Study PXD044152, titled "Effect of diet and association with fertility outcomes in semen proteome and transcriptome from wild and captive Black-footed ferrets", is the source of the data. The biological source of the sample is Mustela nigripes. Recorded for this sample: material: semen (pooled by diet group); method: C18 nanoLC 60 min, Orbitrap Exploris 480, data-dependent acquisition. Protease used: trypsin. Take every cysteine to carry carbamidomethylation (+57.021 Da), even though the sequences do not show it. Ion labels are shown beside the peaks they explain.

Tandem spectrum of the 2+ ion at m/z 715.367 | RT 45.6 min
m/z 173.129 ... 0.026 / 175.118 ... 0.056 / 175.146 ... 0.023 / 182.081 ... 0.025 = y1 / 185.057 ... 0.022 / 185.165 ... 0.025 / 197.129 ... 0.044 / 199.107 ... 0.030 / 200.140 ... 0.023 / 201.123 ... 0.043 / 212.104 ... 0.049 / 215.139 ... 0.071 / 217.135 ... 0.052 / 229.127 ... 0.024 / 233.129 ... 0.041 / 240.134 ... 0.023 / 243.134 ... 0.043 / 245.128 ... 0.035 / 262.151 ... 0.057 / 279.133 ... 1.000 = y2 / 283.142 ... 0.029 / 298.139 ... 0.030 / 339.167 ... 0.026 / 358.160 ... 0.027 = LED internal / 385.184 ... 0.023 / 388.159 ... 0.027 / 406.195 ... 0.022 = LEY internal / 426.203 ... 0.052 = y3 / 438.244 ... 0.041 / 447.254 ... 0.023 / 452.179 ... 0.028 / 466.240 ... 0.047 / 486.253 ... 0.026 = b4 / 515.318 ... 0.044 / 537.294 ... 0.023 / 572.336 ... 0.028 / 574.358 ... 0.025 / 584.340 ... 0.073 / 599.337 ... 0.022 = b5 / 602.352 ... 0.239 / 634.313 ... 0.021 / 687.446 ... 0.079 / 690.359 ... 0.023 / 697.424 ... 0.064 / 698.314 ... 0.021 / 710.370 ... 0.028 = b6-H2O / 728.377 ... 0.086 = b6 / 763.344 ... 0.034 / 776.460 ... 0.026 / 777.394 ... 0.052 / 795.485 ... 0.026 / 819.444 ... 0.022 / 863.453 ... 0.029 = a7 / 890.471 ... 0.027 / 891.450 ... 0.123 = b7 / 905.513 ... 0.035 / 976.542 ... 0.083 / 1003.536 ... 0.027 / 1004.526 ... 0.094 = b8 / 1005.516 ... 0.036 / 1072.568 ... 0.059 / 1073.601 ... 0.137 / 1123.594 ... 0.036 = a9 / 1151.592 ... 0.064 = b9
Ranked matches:
- KLEDLEYLFPY [confident]
Mods: none | Elemental formula: C70H100N12O20 | Calculated monoisotopic mass: 1428.7177 Da | Explained intensity: 43% | Bonds covered: 7 of 10 | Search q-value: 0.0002 | Order not fixed by the main ion series: K1-D4